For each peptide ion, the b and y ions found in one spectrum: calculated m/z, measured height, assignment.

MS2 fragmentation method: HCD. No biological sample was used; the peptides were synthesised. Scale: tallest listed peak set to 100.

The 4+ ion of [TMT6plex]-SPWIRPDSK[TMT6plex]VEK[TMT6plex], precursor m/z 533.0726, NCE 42
mz = 253.1628; intensity = 9; ion = y2++ | mz = 317.2022; intensity = 59; ion = b1 | mz = 376.2757; intensity = 33; ion = y1 | mz = 414.2550; intensity = 6; ion = b2 | mz = 420.9236; intensity = 2; ion = y7+++ | mz = 435.2634; intensity = 26; ion = b5++ | mz = 472.9573; intensity = 3; ion = y8+++ | mz = 481.3260; intensity = 6; ion = y4++ |
mz = 505.3183; intensity = 32; ion = y2 | mz = 510.6520; intensity = 2; ion = y9+++ | mz = 524.8420; intensity = 86; ion = y5++ | mz = 541.3032; intensity = 63; ion = b7++ | mz = 572.6785; intensity = 3; ion = y10+++ | mz = 582.3555; intensity = 15; ion = y6++ | mz = 585.3382; intensity = 8; ion = b11+++ | mz = 600.3343; intensity = 68; ion = b3 |
mz = 604.3867; intensity = 18; ion = y3 | mz = 605.0294; intensity = 32; ion = y11+++ | mz = 630.8818; intensity = 100; ion = y7++ | mz = 713.4184; intensity = 16; ion = b4 | mz = 907.0405; intensity = 6; ion = y11++ | mz = 1081.5992; intensity = 4; ion = b7

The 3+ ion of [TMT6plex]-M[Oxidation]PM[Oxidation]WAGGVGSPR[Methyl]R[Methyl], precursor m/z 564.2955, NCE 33
mz = 189.1346; intensity = 88; ion = y1 | mz = 228.6557; intensity = 19; ion = y3++ | mz = 272.1717; intensity = 10; ion = y4++ | mz = 300.6824; intensity = 20; ion = y5++ | mz = 350.2166; intensity = 12; ion = y6++ | mz = 377.2056; intensity = 100; ion = b1 | mz = 378.7274; intensity = 13; ion = y7++ | mz = 407.2381; intensity = 31; ion = y8++ |
mz = 442.7567; intensity = 20; ion = y9++ | mz = 456.3041; intensity = 20; ion = y3 | mz = 535.7963; intensity = 28; ion = y10++ | mz = 600.3576; intensity = 48; ion = y5 | mz = 621.2938; intensity = 46; ion = b3 | mz = 657.8404; intensity = 61; ion = y12++ | mz = 756.4475; intensity = 6; ion = y7 | mz = 807.3731; intensity = 11; ion = b4 |
mz = 813.4689; intensity = 31; ion = y8 | mz = 884.5061; intensity = 7; ion = y9 | mz = 992.4531; intensity = 13; ion = b7

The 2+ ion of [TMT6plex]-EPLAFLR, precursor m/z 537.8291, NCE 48
mz = 175.1190; intensity = 100; ion = y1 | mz = 288.2030; intensity = 11; ion = y2 | mz = 359.2128; intensity = 91; ion = b1 | mz = 435.2714; intensity = 7; ion = y3 | mz = 456.2656; intensity = 31; ion = b2 | mz = 506.3085; intensity = 9; ion = y4 | mz = 569.3496; intensity = 52; ion = b3 | mz = 619.3926; intensity = 5; ion = y5 |
mz = 640.3867; intensity = 60; ion = b4 | mz = 716.4454; intensity = 44; ion = y6 | mz = 787.4551; intensity = 7; ion = b5

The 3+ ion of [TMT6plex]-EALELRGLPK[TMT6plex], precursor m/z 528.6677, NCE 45
mz = 237.1679; intensity = 11; ion = y2++ | mz = 359.2128; intensity = 34; ion = b1 | mz = 376.2757; intensity = 33; ion = y1 | mz = 400.2712; intensity = 3; ion = y5++ | mz = 430.2499; intensity = 55; ion = b2 | mz = 456.8132; intensity = 26; ion = y6++ | mz = 471.2845; intensity = 9; ion = b6++ | mz = 473.3285; intensity = 100; ion = y2 |
mz = 499.7953; intensity = 5; ion = b7++ | mz = 521.3345; intensity = 1; ion = y7++ | mz = 543.3340; intensity = 48; ion = b3 | mz = 556.3373; intensity = 3; ion = b8++ | mz = 577.8766; intensity = 2; ion = y8++ | mz = 586.4125; intensity = 5; ion = y3 | mz = 604.8636; intensity = 1; ion = b9++ | mz = 613.3951; intensity = 9; ion = y9++ |
mz = 643.4340; intensity = 17; ion = y4 | mz = 672.3766; intensity = 67; ion = b4 | mz = 785.4606; intensity = 13; ion = b5

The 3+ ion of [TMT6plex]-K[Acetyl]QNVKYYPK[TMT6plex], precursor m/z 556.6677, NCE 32
mz = 237.1679; intensity = 4; ion = y2++ | mz = 264.6708; intensity = 2; ion = b2++ | mz = 321.6923; intensity = 4; ion = b3++ | mz = 371.2265; intensity = 5; ion = b4++ | mz = 376.2757; intensity = 37; ion = y1 | mz = 400.2757; intensity = 3; ion = b1 | mz = 435.2740; intensity = 7; ion = b5++ | mz = 464.2787; intensity = 3; ion = y5++ |
mz = 473.3285; intensity = 100; ion = y2 | mz = 516.8056; intensity = 23; ion = b6++ | mz = 598.3373; intensity = 13; ion = b7++ | mz = 636.3918; intensity = 23; ion = y3 | mz = 642.3773; intensity = 16; ion = b3 | mz = 741.4457; intensity = 26; ion = b4 | mz = 799.4551; intensity = 19; ion = y4 | mz = 869.5406; intensity = 6; ion = b5 |
mz = 927.5501; intensity = 3; ion = y5

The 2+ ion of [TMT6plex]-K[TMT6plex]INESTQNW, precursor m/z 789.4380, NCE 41
mz = 205.0972; intensity = 18; ion = y1 | mz = 319.1401; intensity = 10; ion = y2 | mz = 472.3025; intensity = 83; ion = b4++ | mz = 515.8185; intensity = 89; ion = b5++ | mz = 566.3423; intensity = 38; ion = b6++ | mz = 587.4281; intensity = 100; ion = b1 | mz = 630.3716; intensity = 29; ion = b7++ | mz = 687.3931; intensity = 13; ion = b8++ |
mz = 700.5121; intensity = 24; ion = b2 | mz = 814.5551; intensity = 44; ion = b3 | mz = 943.5977; intensity = 46; ion = b4 | mz = 1030.6298; intensity = 31; ion = b5 | mz = 1131.6774; intensity = 14; ion = b6 | mz = 1259.7360; intensity = 5; ion = b7

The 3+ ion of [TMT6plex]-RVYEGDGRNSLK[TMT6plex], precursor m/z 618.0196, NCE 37
mz = 376.2757; intensity = 10; ion = y1 | mz = 386.2713; intensity = 4; ion = b1 | mz = 452.2823; intensity = 100; ion = y6++ | mz = 475.2507; intensity = 4; ion = b6++ | mz = 489.3598; intensity = 4; ion = y2 | mz = 538.3065; intensity = 13; ion = y8++ | mz = 576.3918; intensity = 6; ion = y3 | mz = 581.8120; intensity = 3; ion = b8++ |
mz = 638.8334; intensity = 2; ion = b9++ | mz = 684.3595; intensity = 3; ion = y10++ | mz = 690.4348; intensity = 7; ion = y4 | mz = 733.8937; intensity = 6; ion = y11++ | mz = 738.8915; intensity = 1; ion = b11++ | mz = 777.4457; intensity = 4; ion = b4 | mz = 949.4941; intensity = 28; ion = b6

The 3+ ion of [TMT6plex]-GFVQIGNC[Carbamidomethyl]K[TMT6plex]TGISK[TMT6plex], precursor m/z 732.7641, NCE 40
mz = 287.1917; intensity = 37; ion = b1 | mz = 376.2757; intensity = 32; ion = y1 | mz = 434.2601; intensity = 77; ion = b2 | mz = 463.3078; intensity = 44; ion = y2 | mz = 533.3285; intensity = 59; ion = b3 | mz = 546.3631; intensity = 6; ion = y6++ | mz = 576.3918; intensity = 9; ion = y3 | mz = 626.3784; intensity = 8; ion = y7++ |
mz = 633.4133; intensity = 52; ion = y4 | mz = 661.3871; intensity = 100; ion = b4 | mz = 683.3998; intensity = 7; ion = y8++ | mz = 711.9106; intensity = 22; ion = y9++ | mz = 731.9156; intensity = 9; ion = b9++ | mz = 734.4610; intensity = 37; ion = y5 | mz = 768.4526; intensity = 19; ion = y10++ | mz = 774.4711; intensity = 27; ion = b5 |
mz = 782.4395; intensity = 6; ion = b10++ | mz = 810.9503; intensity = 14; ion = b11++ | mz = 831.4926; intensity = 12; ion = b6 | mz = 832.4819; intensity = 17; ion = y11++ | mz = 867.4923; intensity = 6; ion = b12++ | mz = 882.0161; intensity = 8; ion = y12++ | mz = 911.0083; intensity = 4; ion = b13++ | mz = 945.5355; intensity = 16; ion = b7 |
mz = 955.5504; intensity = 3; ion = y13++ | mz = 1091.7189; intensity = 5; ion = y6 | mz = 1105.5662; intensity = 9; ion = b8 | mz = 1251.7495; intensity = 5; ion = y7 | mz = 1365.7925; intensity = 3; ion = y8 | mz = 1422.8140; intensity = 11; ion = y9 | mz = 1535.8979; intensity = 4; ion = y10 | mz = 1663.9565; intensity = 3; ion = y11